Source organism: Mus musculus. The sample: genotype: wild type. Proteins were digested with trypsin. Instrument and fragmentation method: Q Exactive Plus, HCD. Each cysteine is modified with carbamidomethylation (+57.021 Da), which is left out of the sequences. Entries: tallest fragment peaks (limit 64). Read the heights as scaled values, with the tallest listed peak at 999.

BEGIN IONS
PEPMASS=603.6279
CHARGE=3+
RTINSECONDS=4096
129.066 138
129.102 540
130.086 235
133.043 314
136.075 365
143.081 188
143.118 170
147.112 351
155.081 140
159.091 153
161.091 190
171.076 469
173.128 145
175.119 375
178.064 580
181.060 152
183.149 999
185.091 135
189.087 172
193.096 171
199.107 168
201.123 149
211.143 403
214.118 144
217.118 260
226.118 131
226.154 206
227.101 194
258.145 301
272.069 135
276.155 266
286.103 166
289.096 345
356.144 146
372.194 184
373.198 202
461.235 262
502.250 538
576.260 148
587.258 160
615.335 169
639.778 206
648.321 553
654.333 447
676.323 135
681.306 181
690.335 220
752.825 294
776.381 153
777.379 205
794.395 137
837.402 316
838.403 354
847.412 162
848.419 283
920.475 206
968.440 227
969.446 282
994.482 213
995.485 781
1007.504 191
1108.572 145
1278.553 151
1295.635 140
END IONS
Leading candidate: CQPKPPIEEDIPEEK
How sure: 0.90
Other possibilities: n/a
Modifications: only the fixed ones
Intensity explained: 27%
Backbone bonds with an ion: 6 of 14
Taxon: Mus musculus
Order not fixed by the main ion series: C1-Q2, P3-K4, P5-D10, P12-E13
Peak annotations: 147.112 -> y1 | 276.155 -> y2 | 502.250 -> y4 | 615.335 -> y5 | 1295.635 -> y11 | 648.321 -> y11++ | 289.096 -> b2 | 129.102 -> y1-H2O | 130.086 -> y1-NH3 | 258.145 -> y2-H2O | 272.069 -> b2-NH3 | 690.335 -> b6-H2O | 133.043 -> a1 | 356.144 -> PEE internal | 681.306 -> PPIEED internal